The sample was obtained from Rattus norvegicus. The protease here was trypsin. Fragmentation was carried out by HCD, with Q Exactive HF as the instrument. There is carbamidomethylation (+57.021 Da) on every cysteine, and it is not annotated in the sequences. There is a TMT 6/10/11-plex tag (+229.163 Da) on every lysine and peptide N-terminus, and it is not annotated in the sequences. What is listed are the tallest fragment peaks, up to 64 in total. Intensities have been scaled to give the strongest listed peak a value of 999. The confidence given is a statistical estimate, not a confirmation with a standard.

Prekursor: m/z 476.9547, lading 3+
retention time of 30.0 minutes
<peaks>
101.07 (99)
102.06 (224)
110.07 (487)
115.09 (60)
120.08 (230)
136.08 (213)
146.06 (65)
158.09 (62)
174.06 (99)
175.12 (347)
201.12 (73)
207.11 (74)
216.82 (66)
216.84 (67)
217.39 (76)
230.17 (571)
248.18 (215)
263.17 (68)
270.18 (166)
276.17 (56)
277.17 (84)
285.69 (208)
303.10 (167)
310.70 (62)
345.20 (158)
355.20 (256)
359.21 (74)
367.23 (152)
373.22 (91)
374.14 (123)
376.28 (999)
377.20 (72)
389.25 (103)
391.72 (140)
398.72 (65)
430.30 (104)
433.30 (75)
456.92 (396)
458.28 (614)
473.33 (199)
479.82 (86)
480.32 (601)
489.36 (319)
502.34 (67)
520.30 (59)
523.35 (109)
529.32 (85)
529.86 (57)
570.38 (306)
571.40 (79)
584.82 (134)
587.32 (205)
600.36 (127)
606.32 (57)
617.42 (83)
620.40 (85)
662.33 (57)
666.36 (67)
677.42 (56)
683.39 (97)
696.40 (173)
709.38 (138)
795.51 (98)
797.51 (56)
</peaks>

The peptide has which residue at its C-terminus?
The residue is lysine (K).

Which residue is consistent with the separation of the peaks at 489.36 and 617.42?
The separation is 128.06, consistent with glutamine (Q) at residue mass 128.06.

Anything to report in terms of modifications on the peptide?
No.

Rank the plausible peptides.
1. DIPQEQLK - 0.99

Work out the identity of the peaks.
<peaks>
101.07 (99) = immonium Q
102.06 (224) = immonium E
110.07 (487) = n/a
115.09 (60) = n/a
120.08 (230) = n/a
136.08 (213) = n/a
146.06 (65) = n/a
158.09 (62) = n/a
174.06 (99) = n/a
175.12 (347) = n/a
201.12 (73) = n/a
207.11 (74) = n/a
216.82 (66) = n/a
216.84 (67) = n/a
217.39 (76) = n/a
230.17 (571) = tag ion
248.18 (215) = n/a
263.17 (68) = n/a
270.18 (166) = n/a
276.17 (56) = n/a
277.17 (84) = n/a
285.69 (208) = n/a
303.10 (167) = n/a
310.70 (62) = n/a
345.20 (158) = b1
355.20 (256) = n/a
359.21 (74) = n/a
367.23 (152) = n/a
373.22 (91) = n/a
374.14 (123) = n/a
376.28 (999) = y1
377.20 (72) = n/a
389.25 (103) = n/a
391.72 (140) = n/a
398.72 (65) = n/a
430.30 (104) = n/a
433.30 (75) = n/a
456.92 (396) = n/a
458.28 (614) = b2
473.33 (199) = n/a
479.82 (86) = n/a
480.32 (601) = n/a
489.36 (319) = y2
502.34 (67) = n/a
520.30 (59) = n/a
523.35 (109) = n/a
529.32 (85) = n/a
529.86 (57) = n/a
570.38 (306) = n/a
571.40 (79) = n/a
584.82 (134) = n/a
587.32 (205) = n/a
600.36 (127) = n/a
606.32 (57) = n/a
617.42 (83) = y3
620.40 (85) = n/a
662.33 (57) = n/a
666.36 (67) = n/a
677.42 (56) = n/a
683.39 (97) = n/a
696.40 (173) = n/a
709.38 (138) = n/a
795.51 (98) = n/a
797.51 (56) = n/a
</peaks>

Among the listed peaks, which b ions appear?
b1 and b2.

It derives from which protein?
Hexosaminidase D (Hexd, F1LR76), residues 203 to 210 (shared; other genes: 1).

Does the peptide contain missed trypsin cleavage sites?
None present.